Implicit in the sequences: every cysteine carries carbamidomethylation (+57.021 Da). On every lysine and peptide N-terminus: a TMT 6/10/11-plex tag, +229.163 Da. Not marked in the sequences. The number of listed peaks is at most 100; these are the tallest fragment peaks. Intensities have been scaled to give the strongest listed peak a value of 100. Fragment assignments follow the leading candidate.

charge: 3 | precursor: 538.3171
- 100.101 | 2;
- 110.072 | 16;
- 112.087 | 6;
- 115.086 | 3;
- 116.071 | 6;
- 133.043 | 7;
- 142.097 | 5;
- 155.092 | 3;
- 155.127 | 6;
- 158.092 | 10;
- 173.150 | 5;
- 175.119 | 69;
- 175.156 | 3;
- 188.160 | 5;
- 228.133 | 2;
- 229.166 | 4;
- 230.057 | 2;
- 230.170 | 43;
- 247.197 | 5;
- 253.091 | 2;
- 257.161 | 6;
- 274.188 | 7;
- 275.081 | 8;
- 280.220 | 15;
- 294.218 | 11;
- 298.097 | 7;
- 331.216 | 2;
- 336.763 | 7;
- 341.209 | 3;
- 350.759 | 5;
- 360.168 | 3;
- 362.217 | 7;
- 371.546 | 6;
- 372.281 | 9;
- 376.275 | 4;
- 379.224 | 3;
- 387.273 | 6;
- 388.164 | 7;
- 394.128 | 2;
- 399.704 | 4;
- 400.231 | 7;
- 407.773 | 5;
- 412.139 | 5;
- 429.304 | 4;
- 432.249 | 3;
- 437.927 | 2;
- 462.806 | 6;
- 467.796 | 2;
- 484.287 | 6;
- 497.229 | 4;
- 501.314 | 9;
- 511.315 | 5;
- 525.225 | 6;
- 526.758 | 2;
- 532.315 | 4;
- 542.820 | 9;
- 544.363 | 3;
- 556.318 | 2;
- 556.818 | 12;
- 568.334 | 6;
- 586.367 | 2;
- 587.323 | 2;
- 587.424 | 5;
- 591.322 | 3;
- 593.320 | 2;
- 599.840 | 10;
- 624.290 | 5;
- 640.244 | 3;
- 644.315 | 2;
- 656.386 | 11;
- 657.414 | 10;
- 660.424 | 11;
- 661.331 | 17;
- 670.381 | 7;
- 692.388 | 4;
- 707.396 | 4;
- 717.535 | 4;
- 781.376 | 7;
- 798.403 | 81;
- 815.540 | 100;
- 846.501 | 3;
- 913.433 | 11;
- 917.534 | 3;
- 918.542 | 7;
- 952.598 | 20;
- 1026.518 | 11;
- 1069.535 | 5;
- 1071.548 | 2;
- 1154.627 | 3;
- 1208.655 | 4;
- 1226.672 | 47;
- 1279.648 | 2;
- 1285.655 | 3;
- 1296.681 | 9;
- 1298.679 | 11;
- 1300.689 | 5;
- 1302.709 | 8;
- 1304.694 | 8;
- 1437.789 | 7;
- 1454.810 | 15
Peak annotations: immonium H = 110.072, immonium R-NH3 = 112.087, immonium C(cam) = 133.043, y1-NH3 = 158.092, y1 = 175.119, internal NI = 228.133, cleaved tag = 230.170, internal DH = 253.091, y2-NH3 = 257.161, y2 = 274.188, internal CN = 275.081, b1 2+ = 294.218, internal HC = 298.097, b2 2+ = 350.759, y3 = 387.273, internal CNI = 388.164, y6 2+ = 399.704, internal HCN = 412.139, b4-H2O 2+ = 467.796, y4-NH3 = 484.287, y4 = 501.314, internal HCNI = 525.225, prec-H2O 3+ = 532.315, b5 2+ = 556.818, b1 = 587.424, y5-NH3 = 644.315, b7 2+ = 670.381, y6-NH3 = 781.376, y6 = 798.403, b3 = 815.540, y7 = 913.433, b4 = 952.598, y8 = 1026.518, b6-H2O = 1208.655, b6 = 1226.672
Proposed peptide: KLDHCNIVR (secure)
Molecular formula: C64[13C]8H123N19[15N]2O18S; Intensity explained: 62%; Cleavages seen: 8 of 8; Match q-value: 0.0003; Precursor neutral mass: 1611.929 Da

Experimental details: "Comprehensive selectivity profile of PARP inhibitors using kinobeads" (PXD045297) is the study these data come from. The sample was taken from Homo sapiens. Sample conditions: material: lysate mix of HEK293, K-562, HepG2 cells and placenta; method: kinobeads pull-down, TMT labelled. The peptides result from digestion with trypsin.